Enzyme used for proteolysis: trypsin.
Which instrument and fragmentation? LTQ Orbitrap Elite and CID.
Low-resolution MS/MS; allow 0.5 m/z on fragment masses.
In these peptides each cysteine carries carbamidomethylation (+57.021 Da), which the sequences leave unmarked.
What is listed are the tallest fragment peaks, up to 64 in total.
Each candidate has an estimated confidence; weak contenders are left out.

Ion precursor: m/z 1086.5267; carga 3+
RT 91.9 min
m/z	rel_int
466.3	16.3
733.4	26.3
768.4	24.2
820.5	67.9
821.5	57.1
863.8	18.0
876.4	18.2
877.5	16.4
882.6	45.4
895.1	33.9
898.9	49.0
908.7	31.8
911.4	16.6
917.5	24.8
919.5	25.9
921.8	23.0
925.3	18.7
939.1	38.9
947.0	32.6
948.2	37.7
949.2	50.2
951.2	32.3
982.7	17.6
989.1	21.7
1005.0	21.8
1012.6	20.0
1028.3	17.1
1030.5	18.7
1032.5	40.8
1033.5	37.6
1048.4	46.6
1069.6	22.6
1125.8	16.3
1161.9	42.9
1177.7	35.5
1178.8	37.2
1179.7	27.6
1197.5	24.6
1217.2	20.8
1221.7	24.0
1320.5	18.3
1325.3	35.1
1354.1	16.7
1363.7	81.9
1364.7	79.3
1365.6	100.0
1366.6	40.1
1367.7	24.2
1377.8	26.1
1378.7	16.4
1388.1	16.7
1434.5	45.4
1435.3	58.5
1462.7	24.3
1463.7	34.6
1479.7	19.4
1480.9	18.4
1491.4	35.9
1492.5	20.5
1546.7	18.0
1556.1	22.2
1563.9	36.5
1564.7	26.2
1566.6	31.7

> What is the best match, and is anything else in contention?
LASVDQFRDSMDNSKTVWEEVSGGLDIMK (fairly confident)

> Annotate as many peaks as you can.
733.4 (y7+), 820.5 (y8+), 917.5 (b8+), 919.5 (y9+), 947.0 (y17++), 948.2 (b17++), 1005.0 (y18++), 1030.5 (y10-H2O+), 1032.5 (b9+), 1048.4 (y10+), 1177.7 (y11+), 1320.5 (b24++), 1363.7 (y12+), 1364.7 (y12+ isotope), 1365.6 (b12+), 1366.6 (b12+ isotope), 1377.8 (y24-H2O++), 1434.5 (b26++), 1462.7 (y13+), 1479.7 (b13+), 1480.9 (b13+ isotope), 1556.1 (b28++), 1563.9 (y14+), 1564.7 (y14+ isotope), 1566.6 (b14+)

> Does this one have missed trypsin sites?
Missed sites: 2, after R8 and K15.